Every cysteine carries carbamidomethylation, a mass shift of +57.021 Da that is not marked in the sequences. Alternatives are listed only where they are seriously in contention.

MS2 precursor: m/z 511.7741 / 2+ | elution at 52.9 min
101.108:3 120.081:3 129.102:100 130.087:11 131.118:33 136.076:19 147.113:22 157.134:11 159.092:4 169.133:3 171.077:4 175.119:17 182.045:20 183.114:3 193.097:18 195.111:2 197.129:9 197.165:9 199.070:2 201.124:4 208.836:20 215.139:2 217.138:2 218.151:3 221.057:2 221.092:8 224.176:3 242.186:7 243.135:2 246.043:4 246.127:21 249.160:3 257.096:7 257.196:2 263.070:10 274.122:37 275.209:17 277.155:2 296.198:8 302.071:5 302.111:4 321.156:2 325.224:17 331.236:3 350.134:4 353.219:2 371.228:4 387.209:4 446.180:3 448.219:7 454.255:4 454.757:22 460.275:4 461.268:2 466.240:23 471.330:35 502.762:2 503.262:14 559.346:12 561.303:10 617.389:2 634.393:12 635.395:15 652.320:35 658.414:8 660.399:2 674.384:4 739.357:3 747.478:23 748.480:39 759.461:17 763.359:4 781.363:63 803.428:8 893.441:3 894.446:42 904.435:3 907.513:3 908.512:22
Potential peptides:
1. KLEWGAYR (0.99)
Chemical formula: C48H71N13O12; Monoisotopic mass: 1021.5345 Da; Share of listed intensity explained: 25%; Backbone bonds with an ion: 5 of 7; Species: Liquorilactobacillus hordei; Residues the ladder does not order: G5-Y7
Labelled peaks: y6 = 781.363, y7 = 894.446, y5 = 652.320, y4 = 466.240, imm. Y = 136.076, y1 = 175.119, precursor-NH3²⁺ = 503.262, b2 = 242.186, imm. W = 159.092, b3 = 371.228, b2-H2O = 224.176, a1 = 101.108, b3-H2O = 353.219, y2-NH3 = 321.156

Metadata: Recorded for this sample: organism: Liquorilactobacillus hordei; strain: TMW 1.1822; material: whole culture cells; treatment: none (single culture); time: 10 hour; medium: water kefir medium. Digestion was done with trypsin. Instrument used: Q Exactive HF. Fragmentation used: HCD.